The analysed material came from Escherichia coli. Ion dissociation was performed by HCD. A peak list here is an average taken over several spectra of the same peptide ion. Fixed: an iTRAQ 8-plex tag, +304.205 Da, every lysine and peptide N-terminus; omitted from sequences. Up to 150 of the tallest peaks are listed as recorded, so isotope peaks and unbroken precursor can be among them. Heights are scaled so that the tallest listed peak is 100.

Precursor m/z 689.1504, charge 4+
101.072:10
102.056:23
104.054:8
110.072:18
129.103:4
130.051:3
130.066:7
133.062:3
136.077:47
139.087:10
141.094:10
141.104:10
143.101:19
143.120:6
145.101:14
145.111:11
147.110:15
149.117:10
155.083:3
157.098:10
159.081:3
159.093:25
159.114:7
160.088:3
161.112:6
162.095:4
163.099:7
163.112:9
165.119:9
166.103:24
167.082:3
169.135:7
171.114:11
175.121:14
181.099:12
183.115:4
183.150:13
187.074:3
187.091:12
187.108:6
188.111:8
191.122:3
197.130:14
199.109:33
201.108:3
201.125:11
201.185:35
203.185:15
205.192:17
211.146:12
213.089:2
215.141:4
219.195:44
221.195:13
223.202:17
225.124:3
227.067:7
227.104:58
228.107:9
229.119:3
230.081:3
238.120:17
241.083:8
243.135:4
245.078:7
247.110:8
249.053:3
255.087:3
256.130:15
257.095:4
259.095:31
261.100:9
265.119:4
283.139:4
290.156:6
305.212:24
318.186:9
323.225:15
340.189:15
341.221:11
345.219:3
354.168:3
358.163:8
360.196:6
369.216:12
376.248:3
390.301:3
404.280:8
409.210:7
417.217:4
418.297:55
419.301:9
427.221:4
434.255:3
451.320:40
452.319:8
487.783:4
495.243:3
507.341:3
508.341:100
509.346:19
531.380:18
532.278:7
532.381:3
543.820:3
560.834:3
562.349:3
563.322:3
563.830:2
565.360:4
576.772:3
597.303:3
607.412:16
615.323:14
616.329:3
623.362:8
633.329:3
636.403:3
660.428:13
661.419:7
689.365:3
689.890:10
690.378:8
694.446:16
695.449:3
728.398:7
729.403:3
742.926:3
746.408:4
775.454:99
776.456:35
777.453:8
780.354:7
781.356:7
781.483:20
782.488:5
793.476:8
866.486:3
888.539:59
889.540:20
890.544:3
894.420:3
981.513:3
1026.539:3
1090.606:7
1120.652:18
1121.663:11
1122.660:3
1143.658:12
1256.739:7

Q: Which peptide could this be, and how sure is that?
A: LIEDIPTGIYTIPEISSVGK - 0.99

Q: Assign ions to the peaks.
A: 508.341 y2, 775.454 b4, 888.539 b5, 418.297 b1, 136.077 Y immonium, 451.320 y1, 776.456 b4 M+1, 305.212 tag ion, 102.056 E immonium, 781.483 y5, 889.540 b5 M+1, 509.346 y2 M+1, 531.380 b2, 1120.652 y8, 238.120 int. PTG-H2O, 607.412 y3, 694.446 y4, 256.130 int. PTG, 340.189 int. IPE, 660.428 b3, 369.216 int. IPTG, 1143.658 b8, 1121.663 y8 M+1, 419.301 b1 M+1, 777.453 b4 M+2, 358.163 int. IED, 452.319 y1 M+1, 532.278 int. PTGIY, 1256.739 b9, 782.488 y5 M+1, 427.221 int. DIPT, 633.329 int. PTGIYT, 532.381 b2 M+1, 390.301 a1, 1122.660 y8 M+2, 695.449 y4 M+1, 560.834 y8^2, 890.544 b5 M+2

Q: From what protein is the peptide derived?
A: Soluble pyridine nucleotide transhydrogenase (sthA, P27306), residues 342 to 361.